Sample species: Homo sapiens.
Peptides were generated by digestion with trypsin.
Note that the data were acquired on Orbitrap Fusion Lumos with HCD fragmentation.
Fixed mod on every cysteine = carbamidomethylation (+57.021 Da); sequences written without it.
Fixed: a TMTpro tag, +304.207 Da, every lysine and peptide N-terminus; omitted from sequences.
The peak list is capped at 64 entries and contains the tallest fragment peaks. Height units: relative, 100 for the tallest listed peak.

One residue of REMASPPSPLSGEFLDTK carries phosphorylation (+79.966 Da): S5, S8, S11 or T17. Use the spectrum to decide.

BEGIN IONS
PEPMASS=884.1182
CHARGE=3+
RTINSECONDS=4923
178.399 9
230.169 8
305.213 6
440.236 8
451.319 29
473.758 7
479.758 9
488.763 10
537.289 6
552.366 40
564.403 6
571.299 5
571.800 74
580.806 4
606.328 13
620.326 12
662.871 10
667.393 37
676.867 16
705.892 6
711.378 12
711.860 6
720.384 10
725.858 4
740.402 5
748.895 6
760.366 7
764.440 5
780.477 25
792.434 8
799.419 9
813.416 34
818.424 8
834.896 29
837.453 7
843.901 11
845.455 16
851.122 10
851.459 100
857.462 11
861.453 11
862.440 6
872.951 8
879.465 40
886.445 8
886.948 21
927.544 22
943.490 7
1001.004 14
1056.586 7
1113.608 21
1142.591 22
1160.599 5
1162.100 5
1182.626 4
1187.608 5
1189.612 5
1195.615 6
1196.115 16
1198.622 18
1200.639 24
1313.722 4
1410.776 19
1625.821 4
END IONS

Site: S8. Peptide: REMASPPS(ph)PLSGEFLDTK. For b6++ at 488.763, b5+ at 879.465 and y13++ at 886.445, S8 gives a match and placement on S5 gives none. ion(s): y10++ at 705.892, y8+ at 1200.639 and y10+ at 1410.776 | fits: S8 | does not fit: S11. What is seen for y2+ at 552.366, y3+ at 667.393 and y4+ at 780.477 fits S8 and does not fit T17.

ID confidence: secure
What each peak is: 305.21 = intact tag; 440.24 = b5++; 451.32 = y1+; 479.76 = b6-H2O++; 488.76 = b6++; 537.29 = b7++; 552.37 = y2+; 571.80 = b8-H3PO4++; 620.33 = b9-H3PO4++; 667.39 = y3+; 676.87 = b10-H3PO4++; 705.89 = y10++; 720.38 = b11-H3PO4++; 725.86 = b10++; 740.40 = y11-H3PO4++; 748.90 = b12-H3PO4++; 760.37 = b11-H2O++; 764.44 = a4+; 780.48 = y4+; 792.43 = b4+; 813.42 = b13-H3PO4++; 837.45 = y13-H3PO4++; 851.46 = parent-H3PO4+++; 861.45 = b5-H2O+; 862.44 = b5-NH3+; 879.47 = b5+; 886.45 = y13++; 886.95 = b14-H3PO4++; 927.54 = y5+; 943.49 = b15-H3PO4++; 1001.00 = b16-H3PO4++; 1056.59 = y6+; 1113.61 = y7+; 1142.59 = b8-H3PO4+; 1182.63 = y8-H2O+; 1200.64 = y8+; 1313.72 = y9+; 1410.78 = y10+; 1625.82 = b13-H3PO4+